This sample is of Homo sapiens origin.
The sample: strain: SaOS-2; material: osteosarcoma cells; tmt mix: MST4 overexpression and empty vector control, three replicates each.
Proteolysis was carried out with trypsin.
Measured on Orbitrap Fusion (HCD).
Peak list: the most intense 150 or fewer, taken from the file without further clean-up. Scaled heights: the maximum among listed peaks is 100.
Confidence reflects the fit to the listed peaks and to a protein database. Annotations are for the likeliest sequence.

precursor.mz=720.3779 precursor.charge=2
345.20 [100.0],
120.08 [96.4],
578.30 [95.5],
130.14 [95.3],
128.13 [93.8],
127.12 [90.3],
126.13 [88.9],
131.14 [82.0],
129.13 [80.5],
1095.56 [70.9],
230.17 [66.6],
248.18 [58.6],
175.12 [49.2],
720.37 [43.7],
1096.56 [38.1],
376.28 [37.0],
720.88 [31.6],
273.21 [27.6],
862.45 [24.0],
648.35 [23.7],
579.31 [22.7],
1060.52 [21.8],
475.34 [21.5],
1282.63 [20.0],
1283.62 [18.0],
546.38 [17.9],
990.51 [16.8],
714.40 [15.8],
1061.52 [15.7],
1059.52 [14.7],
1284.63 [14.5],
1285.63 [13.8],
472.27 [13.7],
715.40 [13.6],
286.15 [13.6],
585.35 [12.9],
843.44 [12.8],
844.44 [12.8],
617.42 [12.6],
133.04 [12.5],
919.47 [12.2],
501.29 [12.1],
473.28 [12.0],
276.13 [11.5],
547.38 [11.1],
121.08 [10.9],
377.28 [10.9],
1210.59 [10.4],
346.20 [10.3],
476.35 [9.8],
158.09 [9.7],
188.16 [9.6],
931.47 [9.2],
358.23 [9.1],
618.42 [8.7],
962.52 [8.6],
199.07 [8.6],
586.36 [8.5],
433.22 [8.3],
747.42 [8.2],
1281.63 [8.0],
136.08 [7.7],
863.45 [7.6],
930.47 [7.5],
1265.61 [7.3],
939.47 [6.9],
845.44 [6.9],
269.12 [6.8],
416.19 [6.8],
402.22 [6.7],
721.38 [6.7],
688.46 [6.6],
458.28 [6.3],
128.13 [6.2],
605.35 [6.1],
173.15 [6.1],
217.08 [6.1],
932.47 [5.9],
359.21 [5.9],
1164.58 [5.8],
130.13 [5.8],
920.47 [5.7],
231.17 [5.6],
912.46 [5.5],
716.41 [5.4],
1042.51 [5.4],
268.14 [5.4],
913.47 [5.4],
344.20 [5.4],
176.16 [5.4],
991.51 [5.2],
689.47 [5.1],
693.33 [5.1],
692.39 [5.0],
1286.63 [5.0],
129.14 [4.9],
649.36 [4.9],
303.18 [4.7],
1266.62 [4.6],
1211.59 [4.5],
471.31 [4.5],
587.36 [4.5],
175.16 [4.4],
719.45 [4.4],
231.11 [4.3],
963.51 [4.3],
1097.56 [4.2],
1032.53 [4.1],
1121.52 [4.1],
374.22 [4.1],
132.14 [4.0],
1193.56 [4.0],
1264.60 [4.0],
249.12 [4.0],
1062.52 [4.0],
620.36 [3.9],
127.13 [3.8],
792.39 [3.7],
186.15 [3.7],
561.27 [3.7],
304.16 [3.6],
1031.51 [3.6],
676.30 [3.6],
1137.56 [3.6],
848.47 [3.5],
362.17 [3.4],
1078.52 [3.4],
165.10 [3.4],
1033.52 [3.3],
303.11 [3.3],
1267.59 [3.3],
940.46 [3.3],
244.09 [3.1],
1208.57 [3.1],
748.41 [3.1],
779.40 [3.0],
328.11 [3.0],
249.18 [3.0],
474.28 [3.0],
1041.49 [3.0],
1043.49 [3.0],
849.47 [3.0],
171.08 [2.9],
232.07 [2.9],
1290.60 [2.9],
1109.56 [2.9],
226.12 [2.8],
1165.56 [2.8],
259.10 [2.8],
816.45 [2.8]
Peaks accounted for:
y1+ +R: 175.12
y2+ +Q: 303.18
y5+ +GAF: 578.30
y6+ +D: 693.33
y7+ +V: 792.39
y8+ +F: 939.47
y10+ +GV: 1095.56
b1+ +[TMT6plex]-N[Deamidated]: 345.20
b2+ +G: 402.22
b3+ +V: 501.29
b4+ +F: 648.35
b5+ +V: 747.42
b6+ +D: 862.45
b7+ +G: 919.47
b8+ +A: 990.51
y1-NH3+: 158.09
y2-NH3+: 286.15
y3-NH3+: 433.22
y5-NH3+: 561.27
y6-NH3+: 676.30
y10-NH3+: 1078.52
a4+: 620.36
a8+: 962.52
int. DGA: 244.09
int. FQ: 276.13
int. GVF: 304.16
imm(F): 120.08
tag ion: 230.17
reporter ion: 126.13
reporter ion: 127.12
reporter ion: 127.13
reporter ion: 128.13
reporter ion: 128.13
reporter ion: 129.13
reporter ion: 129.14
reporter ion: 130.13
reporter ion: 130.14
reporter ion: 131.14
imm(F) isotope: 121.08
reporter ion isotope: 132.14
tag ion isotope: 231.17
b1+ isotope: 346.20
y5+ isotope: 579.31
b4+ isotope: 649.36
b6+ isotope: 863.45
b7+ isotope: 920.47
a8+ isotope: 963.51
b8+ isotope: 991.51
y10+ isotope: 1096.56
y10+ 2nd isotope: 1097.56
Match: [TMT6plex]-N[Deamidated]GVFVDGAFQR
Match probability: 99%
Modified residues: a TMT 6/10/11-plex tag on the N-terminus and deamidation on N1; Molecular formula: C62[13C]4H99N16[15N]O19; Calculated monoisotopic mass: 1438.7408 Da; Error: +0.3 ppm; Explained intensity: 61%; Cleavages seen: 10 of 10; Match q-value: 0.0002; Protein match: Forkhead box protein K1 (FOXK1, P85037); Organism: Homo sapiens; Measured neutral mass: 1438.741 Da; Residues whose order the peaks leave open: none